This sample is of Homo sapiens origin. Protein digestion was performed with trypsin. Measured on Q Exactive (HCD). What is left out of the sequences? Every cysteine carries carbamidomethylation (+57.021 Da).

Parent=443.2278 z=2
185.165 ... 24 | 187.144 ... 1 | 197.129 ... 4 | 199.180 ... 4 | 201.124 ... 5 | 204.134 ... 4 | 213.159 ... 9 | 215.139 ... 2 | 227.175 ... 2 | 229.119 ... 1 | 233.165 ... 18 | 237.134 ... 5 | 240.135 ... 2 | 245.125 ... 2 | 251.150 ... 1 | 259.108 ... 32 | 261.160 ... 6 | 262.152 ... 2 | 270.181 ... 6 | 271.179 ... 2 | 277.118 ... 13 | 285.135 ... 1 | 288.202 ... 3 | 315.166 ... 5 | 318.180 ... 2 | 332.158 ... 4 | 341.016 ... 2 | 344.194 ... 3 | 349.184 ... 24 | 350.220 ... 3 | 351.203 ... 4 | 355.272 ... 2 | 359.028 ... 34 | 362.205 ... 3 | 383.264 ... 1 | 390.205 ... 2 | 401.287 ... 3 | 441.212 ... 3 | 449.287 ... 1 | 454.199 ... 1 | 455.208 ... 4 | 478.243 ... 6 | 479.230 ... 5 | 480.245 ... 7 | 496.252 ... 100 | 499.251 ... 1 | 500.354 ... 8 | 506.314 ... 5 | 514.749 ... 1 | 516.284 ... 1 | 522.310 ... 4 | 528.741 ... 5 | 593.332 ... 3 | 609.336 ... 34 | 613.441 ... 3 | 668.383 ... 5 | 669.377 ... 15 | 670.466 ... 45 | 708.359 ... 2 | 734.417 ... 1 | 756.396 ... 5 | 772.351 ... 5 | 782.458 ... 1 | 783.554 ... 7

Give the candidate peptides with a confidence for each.
#1 (ac)-SFLFSSR, probability 99%

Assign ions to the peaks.
* 233.165 = int(FL-CO)
* 245.125 = y2-NH3
* 259.108 = b2-H2O
* 261.160 = int(FL)
* 262.152 = y2
* 277.118 = b2
* 332.158 = y3-NH3
* 349.184 = y3
* 362.205 = a3
* 390.205 = b3
* 478.243 = y4-H2O
* 479.230 = y4-NH3
* 496.252 = y4
* 609.336 = y5